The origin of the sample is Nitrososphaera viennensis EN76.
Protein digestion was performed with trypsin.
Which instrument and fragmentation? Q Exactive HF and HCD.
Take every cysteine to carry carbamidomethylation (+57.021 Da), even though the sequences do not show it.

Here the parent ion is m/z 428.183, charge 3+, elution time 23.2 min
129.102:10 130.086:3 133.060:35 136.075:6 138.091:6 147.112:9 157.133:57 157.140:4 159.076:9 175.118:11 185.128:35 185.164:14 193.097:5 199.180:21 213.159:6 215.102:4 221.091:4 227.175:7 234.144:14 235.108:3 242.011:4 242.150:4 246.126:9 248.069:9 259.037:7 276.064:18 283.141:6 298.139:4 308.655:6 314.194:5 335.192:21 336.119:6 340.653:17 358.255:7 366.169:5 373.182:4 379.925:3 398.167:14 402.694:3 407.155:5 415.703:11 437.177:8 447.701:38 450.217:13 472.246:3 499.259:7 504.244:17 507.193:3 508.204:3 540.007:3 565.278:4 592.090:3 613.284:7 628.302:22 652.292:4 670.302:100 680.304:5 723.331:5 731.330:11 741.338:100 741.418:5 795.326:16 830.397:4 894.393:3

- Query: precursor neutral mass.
  In daltons, 1281.527, from (m/z − 1.00728) × 3.

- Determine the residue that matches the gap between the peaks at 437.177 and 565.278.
  The peaks are 128.101 apart, matching lysine (K) with residue mass 128.095.

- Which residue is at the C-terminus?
  Residue: arginine (R).

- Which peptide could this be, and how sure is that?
  DCIVDDKM(ox)DR - 99%

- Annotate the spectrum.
  175.118 [y1], 248.069 [a2], 276.064 [b2], 283.141 [y4++], 308.655 [y5-CH4SO++], 340.653 [y5++], 366.169 [y6-CH4SO++], 373.182 [y3-CH4SO], 398.167 [y6++], 415.703 [y7-CH4SO++], 437.177 [y3], 447.701 [y7++], 472.246 [y8-CH4SO++], 504.244 [y8++], 565.278 [y4], 680.304 [y5], 731.330 [y6-CH4SO], 795.326 [y6], 830.397 [y7-CH4SO], 894.393 [y7]

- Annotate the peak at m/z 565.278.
  It is y4 at m/z 565.278: the last 4 residues (KMDR), charge 1+.

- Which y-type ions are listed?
  y1, y3, y4, y5, y6, y7 and y8.

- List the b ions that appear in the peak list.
  b2.

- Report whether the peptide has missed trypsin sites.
  The chain stayed uncut after K7, which makes 1.